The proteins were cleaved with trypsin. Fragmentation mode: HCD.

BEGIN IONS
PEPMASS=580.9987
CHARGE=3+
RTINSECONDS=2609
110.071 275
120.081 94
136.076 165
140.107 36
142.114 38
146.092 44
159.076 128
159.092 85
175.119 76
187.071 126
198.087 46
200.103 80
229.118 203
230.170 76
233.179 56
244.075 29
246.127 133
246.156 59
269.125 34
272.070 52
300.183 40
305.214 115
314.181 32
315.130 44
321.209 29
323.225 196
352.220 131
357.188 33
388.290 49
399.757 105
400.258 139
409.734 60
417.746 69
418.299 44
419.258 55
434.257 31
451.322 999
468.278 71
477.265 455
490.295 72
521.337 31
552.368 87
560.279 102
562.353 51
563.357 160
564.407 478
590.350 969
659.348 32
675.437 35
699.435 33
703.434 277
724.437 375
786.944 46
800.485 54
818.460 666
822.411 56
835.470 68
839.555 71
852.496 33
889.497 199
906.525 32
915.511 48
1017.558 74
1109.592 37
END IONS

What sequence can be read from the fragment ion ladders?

A precursor at m/z 580.9987 with charge 3+ means a neutral mass of 1739.974 Da.

y series | from C-terminus | start H2O + H+ (19.018):
y1 451.322: +432.304 = K(+304.21)
y2 564.407: +113.085 = L/I
y3 724.437: +160.030 = C(+57.02)
y4 852.496: +128.059 = Q
Remainder from the last y ion to MH+: 888.49 = an unread stretch

Beginning at a proton (1.007), read the b ions from the N-terminus:
b2 477.265: +476.258 = possibly D + G, after taking off the terminal +304.21
b3 590.350: +113.085 = L/I
b4 703.434: +113.084 = L/I
b5 818.460: +115.026 = D
b6 889.497: +71.037 = A
b7 1017.558: +128.061 = Q
Beyond the last b ion, up to the whole peptide (MH+, less water): 705.41 = an unread stretch

Reading, N- to C-terminus: <476.258>LLDAQC[+57.0215]LK[+304.2071] (unresolved stretches are given as masses). Read L as L or I.

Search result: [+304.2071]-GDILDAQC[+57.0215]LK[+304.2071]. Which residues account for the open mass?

476.258 = [+304.2071]-GD (calculated 476.256)
Its calculated mass is 1739.974 Da, and the precursor gives 1739.974.

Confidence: very high, 99%
Annotated peaks:
internal DA-28: 159.076
internal DA: 187.071
internal AQ: 200.103
internal DI: 229.118
tag ion: 305.214
internal DAQ: 315.130
y1: 451.322
b2: 477.265
a3: 562.353
y2: 564.407
b3: 590.350
a4: 675.437
b4: 703.434
y3: 724.437
b5: 818.460
y4-17: 835.470
y4: 852.496
b6: 889.497
b7: 1017.558